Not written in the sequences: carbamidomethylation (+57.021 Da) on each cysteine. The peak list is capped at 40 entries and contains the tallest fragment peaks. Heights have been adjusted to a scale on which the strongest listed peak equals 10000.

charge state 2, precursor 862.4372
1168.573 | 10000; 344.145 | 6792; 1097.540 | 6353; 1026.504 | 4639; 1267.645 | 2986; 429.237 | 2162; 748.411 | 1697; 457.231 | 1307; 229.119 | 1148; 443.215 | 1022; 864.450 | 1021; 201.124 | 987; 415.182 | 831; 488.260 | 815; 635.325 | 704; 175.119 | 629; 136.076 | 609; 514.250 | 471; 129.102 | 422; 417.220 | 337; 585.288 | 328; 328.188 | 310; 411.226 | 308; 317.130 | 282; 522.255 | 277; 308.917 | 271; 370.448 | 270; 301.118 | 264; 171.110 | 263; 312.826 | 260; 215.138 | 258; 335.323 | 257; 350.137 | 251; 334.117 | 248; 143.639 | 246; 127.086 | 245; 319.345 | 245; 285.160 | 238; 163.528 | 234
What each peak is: y1 +R (175.119), y3 +NQ (417.220), y4 +A (488.260), y5 +F (635.325), y6 +L (748.411), y8 +YD (1026.504), y9 +A (1097.540), y10 +A (1168.573), y11 +V (1267.645), b2 +LD (229.119), b3 +D (344.145), b4 +I (457.231), a2 (201.124), a4 (429.237), int. DIV (328.188), int. AYD (350.137), int. DDIV (443.215), imm(Y) (136.076)
Rank 1: LDDIVAAYDLFANQR (0.99)
Theoretical neutral mass: 1722.8577 Da
Precursor error: +1.2 ppm
Intensity explained: 86%
Cleavages seen: 11 of 14

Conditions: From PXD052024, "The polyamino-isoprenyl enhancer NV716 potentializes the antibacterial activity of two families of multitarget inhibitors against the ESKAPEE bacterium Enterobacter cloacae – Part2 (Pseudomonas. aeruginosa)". Taxonomy: Pseudomonas aeruginosa BWHPSA046. Sample conditions: strain: PAO1; material: total cell lysate; extract: streptavidin enrichment of desthiobiotin-clicked proteins. The protein sample was treated with trypsin for digestion. Instrument for these spectra: Q Exactive Plus. Multiply charged fragments may be listed at their singly charged m/z, since the data were charge-deconvoluted.